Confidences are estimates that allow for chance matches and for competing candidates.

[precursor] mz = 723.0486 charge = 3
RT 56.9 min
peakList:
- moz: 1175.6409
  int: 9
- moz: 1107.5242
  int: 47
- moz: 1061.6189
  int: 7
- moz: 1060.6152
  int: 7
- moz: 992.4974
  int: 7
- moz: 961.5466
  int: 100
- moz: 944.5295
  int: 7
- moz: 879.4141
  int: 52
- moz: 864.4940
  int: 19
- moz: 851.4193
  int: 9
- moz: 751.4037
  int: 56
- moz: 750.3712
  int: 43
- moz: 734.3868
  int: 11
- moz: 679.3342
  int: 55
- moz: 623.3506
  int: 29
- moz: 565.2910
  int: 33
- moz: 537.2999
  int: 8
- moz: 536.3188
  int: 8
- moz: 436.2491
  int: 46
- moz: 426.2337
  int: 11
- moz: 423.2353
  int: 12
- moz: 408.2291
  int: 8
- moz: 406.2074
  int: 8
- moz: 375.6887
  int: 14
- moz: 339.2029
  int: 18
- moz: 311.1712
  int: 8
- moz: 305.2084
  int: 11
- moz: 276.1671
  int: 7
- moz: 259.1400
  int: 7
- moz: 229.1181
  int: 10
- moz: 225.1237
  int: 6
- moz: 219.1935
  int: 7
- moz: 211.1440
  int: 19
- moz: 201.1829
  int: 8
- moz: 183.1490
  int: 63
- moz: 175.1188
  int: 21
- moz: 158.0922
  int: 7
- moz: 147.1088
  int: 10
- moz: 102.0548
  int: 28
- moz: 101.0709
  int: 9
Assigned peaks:
* 101.0709 = Imm-Q
* 102.0548 = Imm-E
* 158.0922 = y1-NH3
* 175.1188 = y1
* 183.1490 = internal PI-CO
* 211.1440 = internal PI
* 229.1181 = internal LD
* 259.1400 = y2-NH3
* 276.1671 = y2
* 339.2029 = internal PIQ
* 406.2074 = y3-NH3
* 423.2353 = y3
* 426.2337 = internal PIQS
* 436.2491 = b1
* 536.3188 = y4
* 537.2999 = a2
* 565.2910 = b2
* 623.3506 = y5
* 679.3342 = b3
* 734.3868 = y6-NH3
* 750.3712 = b4
* 751.4037 = y6
* 851.4193 = a5
* 864.4940 = y7
* 879.4141 = b5
* 944.5295 = y8-NH3
* 961.5466 = y8
* 992.4974 = b6
* 1060.6152 = y9
* 1061.6189 = y9 13C
* 1107.5242 = b7
* 1175.6409 = y10
Suggested sequence: (+304.21)-MENAELDVPIQSIFTR
Confidence: 0.99
PTMs: an iTRAQ 8-plex tag on the N-terminus
Monoisotopic mass: 2166.1298 Da
Share of listed intensity explained: 92%
Backbone bonds with an ion: 15 of 15
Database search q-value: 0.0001
Protein match: Thrombospondin-1 (THBS1, A0A452F1G2)
Location: 221-236
Taxon: Capra hircus
Measured neutral mass: 2166.124 Da
Order not shown by the fragments: none

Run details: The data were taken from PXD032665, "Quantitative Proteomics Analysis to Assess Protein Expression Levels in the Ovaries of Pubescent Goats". The analysed material came from Capra hircus. Conditions of this sample: strain: Anhui white goat; material: ovary; itraq mix: prepubertal and pubertal ovaries. Proteins were digested with trypsin. The measurements were made on Q Exactive HF.